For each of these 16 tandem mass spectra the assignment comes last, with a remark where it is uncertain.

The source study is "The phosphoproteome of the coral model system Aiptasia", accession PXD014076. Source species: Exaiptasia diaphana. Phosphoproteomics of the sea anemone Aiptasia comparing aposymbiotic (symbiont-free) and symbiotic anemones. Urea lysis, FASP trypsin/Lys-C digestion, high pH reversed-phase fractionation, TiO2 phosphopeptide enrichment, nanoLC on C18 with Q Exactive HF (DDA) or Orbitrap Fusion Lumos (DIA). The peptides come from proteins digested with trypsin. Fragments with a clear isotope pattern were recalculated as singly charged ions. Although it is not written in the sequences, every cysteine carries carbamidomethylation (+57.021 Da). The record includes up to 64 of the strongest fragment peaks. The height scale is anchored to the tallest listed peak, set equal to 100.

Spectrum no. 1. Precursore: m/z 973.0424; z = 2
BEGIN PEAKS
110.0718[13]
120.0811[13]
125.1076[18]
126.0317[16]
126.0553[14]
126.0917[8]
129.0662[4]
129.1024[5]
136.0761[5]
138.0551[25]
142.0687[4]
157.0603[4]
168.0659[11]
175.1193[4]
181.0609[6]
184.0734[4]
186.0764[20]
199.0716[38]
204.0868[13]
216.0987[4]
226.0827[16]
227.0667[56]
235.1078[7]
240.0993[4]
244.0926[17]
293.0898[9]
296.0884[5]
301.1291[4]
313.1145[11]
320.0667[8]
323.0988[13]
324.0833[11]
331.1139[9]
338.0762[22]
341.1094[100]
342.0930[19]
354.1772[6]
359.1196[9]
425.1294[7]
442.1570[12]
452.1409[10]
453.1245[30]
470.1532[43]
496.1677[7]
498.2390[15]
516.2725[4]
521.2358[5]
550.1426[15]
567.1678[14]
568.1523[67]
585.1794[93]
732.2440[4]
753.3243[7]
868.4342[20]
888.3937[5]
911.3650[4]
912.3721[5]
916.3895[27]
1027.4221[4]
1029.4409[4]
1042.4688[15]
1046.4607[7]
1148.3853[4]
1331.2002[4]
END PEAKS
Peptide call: unassigned

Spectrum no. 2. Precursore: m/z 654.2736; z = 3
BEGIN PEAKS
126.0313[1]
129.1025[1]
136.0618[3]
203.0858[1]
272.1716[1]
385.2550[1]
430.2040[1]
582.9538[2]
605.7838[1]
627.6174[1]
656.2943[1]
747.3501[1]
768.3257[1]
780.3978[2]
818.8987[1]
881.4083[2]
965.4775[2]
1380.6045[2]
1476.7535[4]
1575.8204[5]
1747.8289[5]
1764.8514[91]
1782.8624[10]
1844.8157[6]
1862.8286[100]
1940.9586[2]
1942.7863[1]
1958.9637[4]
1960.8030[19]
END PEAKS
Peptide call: no reliable match

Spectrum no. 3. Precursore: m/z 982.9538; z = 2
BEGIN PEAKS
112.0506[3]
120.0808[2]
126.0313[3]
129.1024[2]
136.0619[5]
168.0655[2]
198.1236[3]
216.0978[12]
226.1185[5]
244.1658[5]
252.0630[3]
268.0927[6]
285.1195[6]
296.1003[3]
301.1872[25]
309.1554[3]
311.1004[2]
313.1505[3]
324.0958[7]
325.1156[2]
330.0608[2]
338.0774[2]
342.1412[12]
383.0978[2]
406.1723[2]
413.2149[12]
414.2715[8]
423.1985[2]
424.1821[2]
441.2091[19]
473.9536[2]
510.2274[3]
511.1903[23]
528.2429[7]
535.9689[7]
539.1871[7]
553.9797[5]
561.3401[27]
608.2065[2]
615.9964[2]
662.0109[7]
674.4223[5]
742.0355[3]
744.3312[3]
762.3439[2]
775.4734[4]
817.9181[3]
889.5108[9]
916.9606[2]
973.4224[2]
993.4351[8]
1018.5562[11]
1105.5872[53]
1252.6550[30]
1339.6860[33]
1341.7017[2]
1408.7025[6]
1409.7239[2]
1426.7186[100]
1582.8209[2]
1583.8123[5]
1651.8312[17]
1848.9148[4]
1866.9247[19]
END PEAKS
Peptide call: not identified

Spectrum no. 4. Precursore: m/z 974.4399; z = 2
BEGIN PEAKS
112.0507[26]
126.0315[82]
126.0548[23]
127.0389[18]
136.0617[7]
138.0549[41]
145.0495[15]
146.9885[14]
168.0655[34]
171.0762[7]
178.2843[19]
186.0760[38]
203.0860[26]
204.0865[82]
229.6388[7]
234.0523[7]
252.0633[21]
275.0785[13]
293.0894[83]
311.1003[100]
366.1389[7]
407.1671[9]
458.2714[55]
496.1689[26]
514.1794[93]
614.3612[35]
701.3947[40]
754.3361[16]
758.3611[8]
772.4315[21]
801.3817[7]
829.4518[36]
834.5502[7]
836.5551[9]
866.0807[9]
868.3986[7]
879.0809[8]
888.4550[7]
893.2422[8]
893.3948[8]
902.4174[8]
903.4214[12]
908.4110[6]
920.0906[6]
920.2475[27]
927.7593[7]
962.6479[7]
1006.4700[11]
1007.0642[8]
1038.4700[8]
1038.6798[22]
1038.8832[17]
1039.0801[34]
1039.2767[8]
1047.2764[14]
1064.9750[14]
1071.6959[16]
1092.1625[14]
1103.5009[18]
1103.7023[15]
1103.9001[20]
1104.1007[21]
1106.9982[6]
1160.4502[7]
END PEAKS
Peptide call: no reliable match

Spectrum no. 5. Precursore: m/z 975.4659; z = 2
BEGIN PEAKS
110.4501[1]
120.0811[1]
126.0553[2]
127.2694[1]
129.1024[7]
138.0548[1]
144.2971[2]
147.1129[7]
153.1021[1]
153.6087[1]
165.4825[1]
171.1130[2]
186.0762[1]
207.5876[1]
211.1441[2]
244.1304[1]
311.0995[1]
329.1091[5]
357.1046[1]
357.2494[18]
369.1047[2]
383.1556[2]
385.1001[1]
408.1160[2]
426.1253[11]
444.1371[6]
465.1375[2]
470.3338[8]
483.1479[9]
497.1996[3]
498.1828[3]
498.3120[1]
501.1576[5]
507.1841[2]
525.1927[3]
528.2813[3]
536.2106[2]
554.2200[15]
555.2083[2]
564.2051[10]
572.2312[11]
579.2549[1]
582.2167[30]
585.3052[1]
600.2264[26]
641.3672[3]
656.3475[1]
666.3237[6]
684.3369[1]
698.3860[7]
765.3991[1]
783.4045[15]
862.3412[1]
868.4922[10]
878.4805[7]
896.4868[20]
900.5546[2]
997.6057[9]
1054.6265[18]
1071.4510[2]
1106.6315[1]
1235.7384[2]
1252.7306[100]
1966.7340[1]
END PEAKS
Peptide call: no reliable match

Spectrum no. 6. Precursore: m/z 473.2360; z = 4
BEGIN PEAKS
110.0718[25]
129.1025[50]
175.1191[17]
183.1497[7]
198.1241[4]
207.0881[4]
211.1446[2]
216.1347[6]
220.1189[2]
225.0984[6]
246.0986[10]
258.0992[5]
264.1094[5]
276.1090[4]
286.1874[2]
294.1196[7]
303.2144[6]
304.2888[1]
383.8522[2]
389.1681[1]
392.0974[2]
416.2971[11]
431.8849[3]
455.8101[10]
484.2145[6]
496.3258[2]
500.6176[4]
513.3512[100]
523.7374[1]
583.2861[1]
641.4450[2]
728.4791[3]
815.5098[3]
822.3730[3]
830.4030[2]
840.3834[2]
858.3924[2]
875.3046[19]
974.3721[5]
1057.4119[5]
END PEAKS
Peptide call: HSS(ph)PRDDVTSSKPIKR
Probability correct: 95%
Intensity explained: 70%; Bonds covered: 11 of 15; Protein's organism: Exaiptasia diaphana
Explained peaks: y1 +R (175.1191), y2 +K (303.2144), y3 +I (416.2971), y4 +P (513.3512), y5 +K (641.4450), y6 +S (728.4791), y7 +S (815.5098), b2 +HS (225.0984), b3 +S(ph) (392.0974), b7 (875.3046), b8 +V (974.3721), y2-NH3 (286.1874), y4-NH3 (496.3258), b2-H2O (207.0881), b3-H3PO4 (294.1196), b7-H3PO4++ (389.1681), b9-H2O (1057.4119), int PI-CO (183.1497), int SK-H2O (198.1241), int PI (211.1446), int SK (216.1347), int PRDD (484.2145), int PRDDV (583.2861), immonium H (110.0718)

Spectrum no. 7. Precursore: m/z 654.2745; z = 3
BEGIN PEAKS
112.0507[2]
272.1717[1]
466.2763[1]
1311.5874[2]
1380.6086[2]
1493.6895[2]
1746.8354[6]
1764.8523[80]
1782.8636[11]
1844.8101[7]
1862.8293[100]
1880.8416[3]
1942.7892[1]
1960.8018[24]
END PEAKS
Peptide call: GS(ph)REPSYHGSRDS(ph)LPR
Probability correct: 15%
Lower-ranked matches: GSREPS(ph)YHGSRDS(ph)LPR (confidence 10%); GSREPSYHGS(ph)RDS(ph)LPR (confidence 10%); GS(ph)REPSYHGS(ph)RDSLPR (confidence 5%)
Explained peaks for the leading candidate: y2 +PR (272.1717), b12-H3PO4 (1311.5874), p (1960.8018)

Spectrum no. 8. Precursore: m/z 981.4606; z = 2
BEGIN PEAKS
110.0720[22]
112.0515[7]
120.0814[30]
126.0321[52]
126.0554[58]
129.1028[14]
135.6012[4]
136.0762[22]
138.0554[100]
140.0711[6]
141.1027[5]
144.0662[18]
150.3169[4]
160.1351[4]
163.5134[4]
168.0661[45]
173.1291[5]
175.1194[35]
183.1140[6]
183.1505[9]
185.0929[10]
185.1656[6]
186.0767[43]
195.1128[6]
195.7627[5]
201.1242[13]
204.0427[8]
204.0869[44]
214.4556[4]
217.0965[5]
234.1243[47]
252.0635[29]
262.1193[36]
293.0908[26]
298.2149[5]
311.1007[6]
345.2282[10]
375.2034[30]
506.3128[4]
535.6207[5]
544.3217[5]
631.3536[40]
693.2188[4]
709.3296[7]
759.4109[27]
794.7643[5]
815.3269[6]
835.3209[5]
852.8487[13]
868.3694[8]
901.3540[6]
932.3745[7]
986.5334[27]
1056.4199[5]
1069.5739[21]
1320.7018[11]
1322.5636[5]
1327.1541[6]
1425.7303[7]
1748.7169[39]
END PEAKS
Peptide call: NFLSSS(ph)LM(ox)NLQSQAAVR
Probability correct: 40%
Lower-ranked matches: NFLS(ph)SSLM(ox)NLQSQAAVR (confidence 30%); NFLSS(ph)SLM(ox)NLQSQAAVR (confidence 25%)
Protein's organism: Exaiptasia diaphana
Explained peaks for the leading candidate: y1 +R (175.1194), y3 +AV (345.2282), y5 +QA (544.3217), y6 +S (631.3536), y7 +Q (759.4109), y9 +NL (986.5334), b2 +NF (262.1193), b3 +L (375.2034), y10-CH4SO (1069.5739), a2 (234.1243), immonium F (120.0814)

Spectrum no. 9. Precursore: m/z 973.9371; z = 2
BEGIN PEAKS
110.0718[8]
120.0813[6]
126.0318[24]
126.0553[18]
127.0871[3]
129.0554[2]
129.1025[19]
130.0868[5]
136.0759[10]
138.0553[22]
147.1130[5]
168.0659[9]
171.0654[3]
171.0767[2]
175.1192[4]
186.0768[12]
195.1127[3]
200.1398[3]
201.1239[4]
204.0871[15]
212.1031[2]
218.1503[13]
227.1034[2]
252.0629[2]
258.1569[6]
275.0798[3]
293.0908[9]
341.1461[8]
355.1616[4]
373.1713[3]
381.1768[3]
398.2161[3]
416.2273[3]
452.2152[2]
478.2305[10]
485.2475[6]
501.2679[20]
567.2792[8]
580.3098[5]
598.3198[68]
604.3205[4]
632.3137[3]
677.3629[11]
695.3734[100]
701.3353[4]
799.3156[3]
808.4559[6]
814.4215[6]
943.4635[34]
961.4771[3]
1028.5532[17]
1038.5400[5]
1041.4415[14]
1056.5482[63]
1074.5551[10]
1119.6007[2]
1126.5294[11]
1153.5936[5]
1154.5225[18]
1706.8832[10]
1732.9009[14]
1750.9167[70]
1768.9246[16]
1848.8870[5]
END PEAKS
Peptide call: RTSAS(ph)FS(ph)IELPPPGEAK
Probability correct: 98%
Intensity explained: 43%; Bonds covered: 8 of 16; Protein's organism: Exaiptasia diaphana
Explained peaks: y1 +K (147.1130), y2 +A (218.1503), y5 +PGE (501.2679), y6 +P (598.3198), y7 +P (695.3734), y8 +L (808.4559), b2 +RT (258.1569), b4 +SA (416.2273), y1-H2O (129.1025), y1-NH3 (130.0868), y2-H2O (200.1398), y2-NH3 (201.1239), y6-H2O (580.3098), y7-H2O (677.3629), y11-H3PO4 (1119.6007), b4-H2O (398.2161), b5-H3PO4 (485.2475), b6-H3PO4 (632.3137), b7-H3PO4 (799.3156), b9-H3PO4 (1041.4415), b10-H3PO4 (1154.5225), int PGEA (355.1616), int PPGE (381.1768), int PPGEA (452.2152), int PPPGE (478.2305), immonium F (120.0813)

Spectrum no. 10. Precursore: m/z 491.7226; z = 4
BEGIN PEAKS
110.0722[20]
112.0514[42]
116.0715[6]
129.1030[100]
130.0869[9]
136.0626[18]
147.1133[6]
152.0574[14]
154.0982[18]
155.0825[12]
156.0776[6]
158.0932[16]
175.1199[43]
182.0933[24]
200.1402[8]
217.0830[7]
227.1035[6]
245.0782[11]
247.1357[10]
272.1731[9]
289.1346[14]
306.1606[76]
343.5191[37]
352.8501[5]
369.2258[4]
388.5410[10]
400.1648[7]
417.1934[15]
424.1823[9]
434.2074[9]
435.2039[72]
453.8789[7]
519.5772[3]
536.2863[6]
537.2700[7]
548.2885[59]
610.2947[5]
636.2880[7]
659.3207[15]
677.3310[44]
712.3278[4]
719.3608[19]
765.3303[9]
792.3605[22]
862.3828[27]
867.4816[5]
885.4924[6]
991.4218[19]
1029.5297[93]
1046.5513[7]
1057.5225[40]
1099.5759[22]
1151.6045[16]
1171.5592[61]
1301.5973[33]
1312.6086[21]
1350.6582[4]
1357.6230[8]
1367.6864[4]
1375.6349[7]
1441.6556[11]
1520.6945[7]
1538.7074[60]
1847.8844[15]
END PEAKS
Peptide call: QAKPETRGS(ph)HDEIEMR
Probability correct: 70%
Lower-ranked matches: QAKPET(ph)RGSHDEIEMR (confidence 30%)
Protein's organism: Exaiptasia diaphana
Explained peaks for the leading candidate: y1 +R (175.1199), y2 +M (306.1606), y3 +E (435.2039), y4 +I (548.2885), y5 +E (677.3310), y6 +D (792.3605), y1-NH3 (158.0932), y2-NH3 (289.1346), y3-H2O (417.1934), y5-H2O (659.3207), y11-H3PO4 (1312.6086), y12-H3PO4 (1441.6556), y13-H3PO4 (1538.7074), b2-H2O (182.0933), b5-H2O (536.2863), b5-NH3 (537.2700), int AK (200.1402), int DE-CO (217.0830), int PE (227.1035), int DE (245.0782), immonium H (110.0722)

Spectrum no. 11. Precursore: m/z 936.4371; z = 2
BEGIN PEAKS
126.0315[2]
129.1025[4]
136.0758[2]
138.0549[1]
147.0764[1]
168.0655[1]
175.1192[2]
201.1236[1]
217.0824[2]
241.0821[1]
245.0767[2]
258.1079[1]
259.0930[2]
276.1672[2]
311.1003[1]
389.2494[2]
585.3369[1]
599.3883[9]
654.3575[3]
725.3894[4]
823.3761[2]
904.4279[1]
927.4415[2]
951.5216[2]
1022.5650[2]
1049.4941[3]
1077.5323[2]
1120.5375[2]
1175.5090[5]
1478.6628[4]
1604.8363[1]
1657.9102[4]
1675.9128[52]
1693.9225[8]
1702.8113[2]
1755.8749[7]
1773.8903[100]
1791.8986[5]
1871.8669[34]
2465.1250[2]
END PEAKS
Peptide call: VSERLS(ph)APEGS(ph)PILTR
Probability correct: 85%
Intensity explained: 24%; Bonds covered: 7 of 15; Protein's organism: Exaiptasia diaphana
Explained peaks: y1 +R (175.1192), y2 +T (276.1672), y3 +L (389.2494), y5 +PI (599.3883), y10 (1120.5375), b5 (585.3369), b7 +S(ph)A (823.3761), y10-H3PO4 (1022.5650), b6-H3PO4 (654.3575), b7-H3PO4 (725.3894), b11-H3PO4 (1175.5090), p-H2O++ (927.4415), p (1871.8669)

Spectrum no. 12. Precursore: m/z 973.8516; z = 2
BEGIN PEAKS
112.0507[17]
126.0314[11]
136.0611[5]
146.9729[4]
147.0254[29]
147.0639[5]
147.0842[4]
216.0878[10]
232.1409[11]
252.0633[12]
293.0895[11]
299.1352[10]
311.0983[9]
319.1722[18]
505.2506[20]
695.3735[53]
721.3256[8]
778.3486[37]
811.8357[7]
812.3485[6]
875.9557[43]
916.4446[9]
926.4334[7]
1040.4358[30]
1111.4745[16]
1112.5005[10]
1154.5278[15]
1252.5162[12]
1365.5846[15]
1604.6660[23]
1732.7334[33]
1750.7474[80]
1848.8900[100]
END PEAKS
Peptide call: AGSTS(ph)GS(ph)QADFGSEWSGR
Probability correct: 35%
Lower-ranked matches: AGS(ph)TSGS(ph)QADFGSEWSGR (confidence 30%); AGST(ph)SGS(ph)QADFGSEWSGR (confidence 20%)
Explained peaks for the leading candidate: y2 +GR (232.1409), y3 +S (319.1722), y4 +W (505.2506), y6 +SE (721.3256), y7 +G (778.3486), y9 +DF (1040.4358), y10 +A (1111.4745), y13-H3PO4 (1365.5846), b4-H2O (299.1352)

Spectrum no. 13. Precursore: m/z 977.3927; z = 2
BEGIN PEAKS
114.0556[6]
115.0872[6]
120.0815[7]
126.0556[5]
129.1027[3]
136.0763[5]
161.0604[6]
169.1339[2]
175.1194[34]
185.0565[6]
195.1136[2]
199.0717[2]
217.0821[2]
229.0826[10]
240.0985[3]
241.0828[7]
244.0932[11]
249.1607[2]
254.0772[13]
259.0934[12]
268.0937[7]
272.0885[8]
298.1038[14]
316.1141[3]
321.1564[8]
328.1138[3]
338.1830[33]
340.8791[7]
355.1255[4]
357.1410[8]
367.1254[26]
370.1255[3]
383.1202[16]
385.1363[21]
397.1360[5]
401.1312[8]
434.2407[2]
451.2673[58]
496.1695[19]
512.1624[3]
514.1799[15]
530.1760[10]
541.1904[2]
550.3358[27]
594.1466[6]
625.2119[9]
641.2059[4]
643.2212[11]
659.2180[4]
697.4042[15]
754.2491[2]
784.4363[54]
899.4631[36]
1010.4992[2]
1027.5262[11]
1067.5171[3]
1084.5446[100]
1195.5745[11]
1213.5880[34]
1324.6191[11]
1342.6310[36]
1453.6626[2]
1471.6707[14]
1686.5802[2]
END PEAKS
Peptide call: (ac)-ADSS(ph)EEEGQDSFVLYR
Probability correct: 55%
Lower-ranked matches: (ac)-ADS(ph)SEEEGQDSFVLYR (confidence 45%)
Protein's organism: Exaiptasia diaphana
Explained peaks for the leading candidate: y1 +R (175.1194), y2 +Y (338.1830), y3 +L (451.2673), y4 +V (550.3358), y5 +F (697.4042), y6 +S (784.4363), y7 +D (899.4631), y8 +Q (1027.5262), y9 +G (1084.5446), y10 +E (1213.5880), y11 +E (1342.6310), y12 +E (1471.6707), b1 +(ac)-A (114.0556), b2 +D (229.0826), b3 +S (316.1141), y2-NH3 (321.1564), y3-NH3 (434.2407), y8-NH3 (1010.4992), y9-NH3 (1067.5171), y10-H2O (1195.5745), y11-H2O (1324.6191), y12-H2O (1453.6626), b3-H2O (298.1038), b4-H3PO4 (385.1363), b5-H3PO4 (514.1799), b5-H2O (594.1466), b6-H3PO4 (643.2212), int EE-H2O (241.0828), int QD (244.0932), int EE (259.0934), immonium F (120.0815), immonium Y (136.0763)

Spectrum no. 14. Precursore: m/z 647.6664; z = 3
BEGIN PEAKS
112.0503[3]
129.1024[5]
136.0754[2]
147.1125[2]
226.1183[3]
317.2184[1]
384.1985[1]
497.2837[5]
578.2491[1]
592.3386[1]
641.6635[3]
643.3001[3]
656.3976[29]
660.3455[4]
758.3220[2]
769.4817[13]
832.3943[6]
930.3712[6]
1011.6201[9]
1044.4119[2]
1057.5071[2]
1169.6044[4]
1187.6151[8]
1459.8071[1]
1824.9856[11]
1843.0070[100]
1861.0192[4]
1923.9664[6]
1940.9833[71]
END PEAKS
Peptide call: RS(ph)ASIYGDNKLPLEGLK
Probability correct: 55%
Lower-ranked matches: RSAS(ph)IYGDNKLPLEGLK (confidence 45%)
Explained peaks for the leading candidate: y1 +K (147.1125), y3 +GL (317.2184), y6 +PLE (656.3976), y7 +L (769.4817), y9 +NK (1011.6201), y11++ +GD (592.3386), y13 +IY (1459.8071), b6 (758.3220), b8 +GD (930.3712), b9 +N (1044.4119), b11++ +KL (643.3001), y1-H2O (129.1024), b4-H3PO4 (384.1985), b5-H3PO4 (497.2837), b6-H3PO4 (660.3455), b8-H3PO4 (832.3943), b11-H3PO4 (1187.6151), p-H2O+++ (641.6635), p (1940.9833), immonium Y (136.0754)

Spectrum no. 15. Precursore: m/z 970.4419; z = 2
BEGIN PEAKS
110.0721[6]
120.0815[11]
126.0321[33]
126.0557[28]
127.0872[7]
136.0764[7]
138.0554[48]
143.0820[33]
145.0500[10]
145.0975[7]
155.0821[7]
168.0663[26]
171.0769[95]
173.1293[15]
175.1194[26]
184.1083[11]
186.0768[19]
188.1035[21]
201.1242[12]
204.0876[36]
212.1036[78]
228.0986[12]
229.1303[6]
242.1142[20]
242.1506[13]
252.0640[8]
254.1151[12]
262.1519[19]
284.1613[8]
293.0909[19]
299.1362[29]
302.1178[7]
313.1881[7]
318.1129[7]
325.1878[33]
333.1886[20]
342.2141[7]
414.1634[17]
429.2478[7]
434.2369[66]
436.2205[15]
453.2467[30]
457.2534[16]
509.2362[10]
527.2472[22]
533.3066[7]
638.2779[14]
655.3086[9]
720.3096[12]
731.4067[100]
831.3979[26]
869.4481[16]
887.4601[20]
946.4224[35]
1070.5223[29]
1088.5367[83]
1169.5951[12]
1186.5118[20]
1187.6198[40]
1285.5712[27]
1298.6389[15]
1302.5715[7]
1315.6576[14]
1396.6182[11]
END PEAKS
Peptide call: DSPNLQVSNSS(ph)PTVTASR
Probability correct: 80%
Lower-ranked matches: DSPNLQVSNS(ph)SPTVTASR (confidence 15%)
Protein's organism: Exaiptasia diaphana
Explained peaks for the leading candidate: y1 +R (175.1194), y2 +S (262.1519), y3 +A (333.1886), y4 +T (434.2369), y5 +V (533.3066), y7 +PT (731.4067), y11 (1186.5118), y12 +V (1285.5712), b4 (414.1634), b5 +L (527.2472), b6 +Q (655.3086), y9-H3PO4 (887.4601), y11-H3PO4 (1088.5367), y13-H3PO4 (1315.6576), y13-NH3 (1396.6182), b5-H2O (509.2362), b6-NH3 (638.2779), int SPN (299.1362), int PNL (325.1878), int PNLQ (453.2467)

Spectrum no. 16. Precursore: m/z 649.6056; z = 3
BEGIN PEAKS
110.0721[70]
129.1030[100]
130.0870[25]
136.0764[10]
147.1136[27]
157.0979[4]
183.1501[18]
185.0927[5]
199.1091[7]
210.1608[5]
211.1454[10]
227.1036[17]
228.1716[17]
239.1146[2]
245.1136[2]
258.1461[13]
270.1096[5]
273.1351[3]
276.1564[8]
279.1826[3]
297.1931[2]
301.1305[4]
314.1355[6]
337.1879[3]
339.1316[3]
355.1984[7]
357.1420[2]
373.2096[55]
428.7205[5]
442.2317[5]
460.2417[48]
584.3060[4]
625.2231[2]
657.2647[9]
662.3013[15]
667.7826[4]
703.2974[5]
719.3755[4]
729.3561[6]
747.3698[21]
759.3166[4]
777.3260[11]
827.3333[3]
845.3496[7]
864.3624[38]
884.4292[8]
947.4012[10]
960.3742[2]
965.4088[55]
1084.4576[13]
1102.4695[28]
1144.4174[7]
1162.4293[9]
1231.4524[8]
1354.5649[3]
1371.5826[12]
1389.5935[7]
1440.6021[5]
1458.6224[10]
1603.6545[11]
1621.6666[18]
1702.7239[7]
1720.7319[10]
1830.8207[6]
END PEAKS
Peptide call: KVSEAS(ph)YHTSDSDSPEK
Probability correct: 55%
Lower-ranked matches: KVS(ph)EASYHTSDSDSPEK (confidence 45%)
Protein's organism: Exaiptasia diaphana
Explained peaks for the leading candidate: y1 +K (147.1136), y2 +E (276.1564), y3 +P (373.2096), y4 +S (460.2417), y6 +SD (662.3013), y7 +D (777.3260), y8 +S (864.3624), y9 +T (965.4088), y10 +H (1102.4695), b2 +KV (228.1716), b5++ +SEA (258.1461), b7 +S(ph)Y (845.3496), y1-H2O (129.1030), y1-NH3 (130.0870), y3-H2O (355.1984), y4-H2O (442.2317), y7-H2O (759.3166), y9-H2O (947.4012), y10-H2O (1084.4576), y12-H3PO4++ (667.7826), y13-H3PO4++ (703.2974), y15-H3PO4 (1621.6666), y16-H3PO4 (1720.7319), b2-H2O (210.1608), b2-NH3 (211.1454), b3-H2O (297.1931), b6-H3PO4 (584.3060), b7-H3PO4 (747.3698), b7-H2O (827.3333), b8-H3PO4 (884.4292), b13-H3PO4 (1389.5935), b16-H3PO4 (1702.7239), int SP-CO (157.0979), int SP (185.0927), int PE-CO (199.1091), int PE (227.1036), int HT (239.1146), int YH-CO (273.1351), int YH (301.1305), int SPE (314.1355), immonium H (110.0721), immonium Y (136.0764)